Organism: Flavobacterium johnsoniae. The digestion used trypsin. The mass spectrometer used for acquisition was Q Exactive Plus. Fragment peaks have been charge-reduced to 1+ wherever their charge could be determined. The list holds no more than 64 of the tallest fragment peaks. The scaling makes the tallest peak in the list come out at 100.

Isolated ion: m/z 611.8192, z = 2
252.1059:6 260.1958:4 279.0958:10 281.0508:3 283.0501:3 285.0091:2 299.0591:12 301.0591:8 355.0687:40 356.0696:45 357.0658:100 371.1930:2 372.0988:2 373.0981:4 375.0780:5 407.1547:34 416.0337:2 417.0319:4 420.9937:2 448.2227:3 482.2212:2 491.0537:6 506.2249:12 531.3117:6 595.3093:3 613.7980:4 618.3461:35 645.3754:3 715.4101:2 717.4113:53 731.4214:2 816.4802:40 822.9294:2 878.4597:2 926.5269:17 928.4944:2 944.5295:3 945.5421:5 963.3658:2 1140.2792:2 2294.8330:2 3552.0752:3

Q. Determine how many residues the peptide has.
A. Residue count: 11.

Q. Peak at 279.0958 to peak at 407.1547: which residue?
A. Difference 128.0589, in line with glutamine (Q) (residue mass 128.0586).

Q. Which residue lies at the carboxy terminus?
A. The residue is lysine (K).

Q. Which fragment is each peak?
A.
mz,ion
260.1958,y2+ +LK
531.3117,y5+ +N[Deamidated]GV
618.3461,y6+ +S
717.4113,y7+ +V
816.4802,y8+ +V
944.5295,y9+ +Q
279.0958,b2+ +DY
407.1547,b3+ +Q
506.2249,b4+ +V
926.5269,y9-H2O+

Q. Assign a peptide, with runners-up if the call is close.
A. DYQVVSN[Deamidated]GVLK
Confidence: 95%
Next best: none

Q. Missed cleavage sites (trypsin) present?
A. No.

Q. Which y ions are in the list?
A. y2, y5, y6, y7, y8 and y9.

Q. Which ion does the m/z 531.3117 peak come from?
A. Ion: y5+. m/z: 531.3117. Corresponds to the last 5 residues (NGVLK), charge 1+.

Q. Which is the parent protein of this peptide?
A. Aminopeptidase N (BKM63_17695, A0A1J7CGN3), residues 154 to 164 (not unique: other genes encoding it, 1).